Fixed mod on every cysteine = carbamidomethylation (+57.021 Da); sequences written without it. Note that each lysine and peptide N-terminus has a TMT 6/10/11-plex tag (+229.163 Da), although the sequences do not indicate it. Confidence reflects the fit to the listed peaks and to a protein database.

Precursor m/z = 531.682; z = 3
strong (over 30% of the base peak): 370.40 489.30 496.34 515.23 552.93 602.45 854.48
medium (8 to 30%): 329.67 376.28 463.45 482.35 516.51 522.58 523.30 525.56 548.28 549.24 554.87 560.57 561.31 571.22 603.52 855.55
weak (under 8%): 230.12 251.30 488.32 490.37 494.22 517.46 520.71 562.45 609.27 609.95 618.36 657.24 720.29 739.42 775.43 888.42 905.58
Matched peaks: y(1) (376.28), y(2) (489.30), y(3) (602.45), y(4) (739.42), y(4)²⁺ (370.40), b(3) (561.31), b(4)²⁺ (329.67), b(6) (854.48), b(7)²⁺ (496.34), b(8)²⁺ (552.93), b(9)²⁺ (609.27), precursor-H2O³⁺ (525.56), y(2) isotope (490.37), b(3) isotope (562.45), y(3) isotope (603.52), b(6) isotope (855.55)
Interpretation: AIFPPVHLLK 99%
PTMs: only the fixed ones
Elemental formula: C73[13C]8H131N15[15N]2O15
Monoisotopic mass: 1592.0220 Da
Intensity explained: 67%
Bonds covered: 6 of 9
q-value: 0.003
Termini: one end was not made by the enzyme
Residues the ladder does not order: A1-F3, P5-V6

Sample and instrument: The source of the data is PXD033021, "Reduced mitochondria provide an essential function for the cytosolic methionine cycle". Taxon: Paratrimastix pyriformis. Sample details: material: cells; tmt channels: differential centrifugation subcellular fractions (LOPIT). Enzymatic digestion was performed using trypsin. Peptides were fragmented with CID and the spectra were recorded on Orbitrap Fusion. The fragment scans are low resolution (about ±0.5 m/z).